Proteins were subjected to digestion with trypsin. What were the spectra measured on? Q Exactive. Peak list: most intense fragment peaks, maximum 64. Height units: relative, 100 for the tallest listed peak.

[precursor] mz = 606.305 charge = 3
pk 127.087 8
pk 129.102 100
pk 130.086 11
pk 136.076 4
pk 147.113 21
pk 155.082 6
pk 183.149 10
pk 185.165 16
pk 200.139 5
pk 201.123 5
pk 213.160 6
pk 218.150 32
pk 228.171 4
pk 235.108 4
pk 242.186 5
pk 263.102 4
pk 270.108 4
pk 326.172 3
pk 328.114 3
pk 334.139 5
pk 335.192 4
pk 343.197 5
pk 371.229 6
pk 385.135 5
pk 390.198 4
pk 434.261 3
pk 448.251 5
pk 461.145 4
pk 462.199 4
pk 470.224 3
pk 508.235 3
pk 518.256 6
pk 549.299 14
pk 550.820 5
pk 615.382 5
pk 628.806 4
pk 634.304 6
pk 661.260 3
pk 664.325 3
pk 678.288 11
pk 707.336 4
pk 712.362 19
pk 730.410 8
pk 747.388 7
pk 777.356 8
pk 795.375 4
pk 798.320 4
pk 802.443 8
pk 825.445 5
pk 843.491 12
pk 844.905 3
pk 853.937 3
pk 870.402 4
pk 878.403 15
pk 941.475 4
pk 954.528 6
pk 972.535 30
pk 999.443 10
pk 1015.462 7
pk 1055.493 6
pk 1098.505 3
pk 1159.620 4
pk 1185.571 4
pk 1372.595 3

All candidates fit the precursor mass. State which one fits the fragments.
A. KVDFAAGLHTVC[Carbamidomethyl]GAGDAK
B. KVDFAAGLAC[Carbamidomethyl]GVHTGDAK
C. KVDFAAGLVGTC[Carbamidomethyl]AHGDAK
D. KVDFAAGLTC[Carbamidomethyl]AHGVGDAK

Candidate A.

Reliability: 99%
Peak assignments: y1-H2O 129.102 | y1-NH3 130.086 | y1 147.113 | y2-H2O 200.139 | y2-NH3 201.123 | y2 218.150 | b2 228.171 | b3-NH3 326.172 | DFA internal 334.139 | b3 343.197 | y4 390.198 | y10++ 508.235 | y6 518.256 | y13++ 628.806 | y7-NH3 661.260 | y14++ 664.325 | y7 678.288 | y8 777.356 | y16++ 795.375 | b8 802.443 | y17++ 844.905 | y9 878.403 | y10 1015.462 | y12 1185.571